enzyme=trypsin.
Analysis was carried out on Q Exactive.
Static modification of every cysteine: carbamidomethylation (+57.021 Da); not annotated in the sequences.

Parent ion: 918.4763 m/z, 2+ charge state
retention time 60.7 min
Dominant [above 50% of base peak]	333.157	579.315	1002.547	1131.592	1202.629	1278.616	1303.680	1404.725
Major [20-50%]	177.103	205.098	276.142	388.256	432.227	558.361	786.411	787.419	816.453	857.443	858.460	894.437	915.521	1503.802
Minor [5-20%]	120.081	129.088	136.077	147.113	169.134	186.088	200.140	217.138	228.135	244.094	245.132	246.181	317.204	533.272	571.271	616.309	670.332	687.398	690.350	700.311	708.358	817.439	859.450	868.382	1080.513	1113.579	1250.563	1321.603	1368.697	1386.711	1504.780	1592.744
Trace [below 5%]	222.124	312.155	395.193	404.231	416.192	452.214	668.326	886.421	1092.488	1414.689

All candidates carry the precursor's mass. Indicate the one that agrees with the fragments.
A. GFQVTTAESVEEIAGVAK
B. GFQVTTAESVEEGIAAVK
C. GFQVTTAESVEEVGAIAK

Best fit: B
Ion types: b and y; matched: 15 for A, 17 for B and 15 for C.

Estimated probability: 99%
Fragment ions:
147.113 y1
246.181 y2
388.256 y4
558.361 y6
687.398 y7
816.453 y8
915.521 y9
1002.547 y10
1131.592 y11
1202.629 y12
1303.680 y13
1404.725 y14
1503.802 y15
205.098 b2
333.157 b3
432.227 b4
533.272 b5
1113.579 y11-H2O
1386.711 y14-H2O
616.309 b6-H2O
177.103 a2
404.231 a4
200.140 internal QV-CO
228.135 internal QV
120.081 imm. F
Probably co-isolated: IMANEPTWWEPAYTK/2 at m/z 918.94, with b2 245.132, y5 579.315, y6 708.358, y7 894.437, y8 1080.513, y10 1278.616, y13 1592.744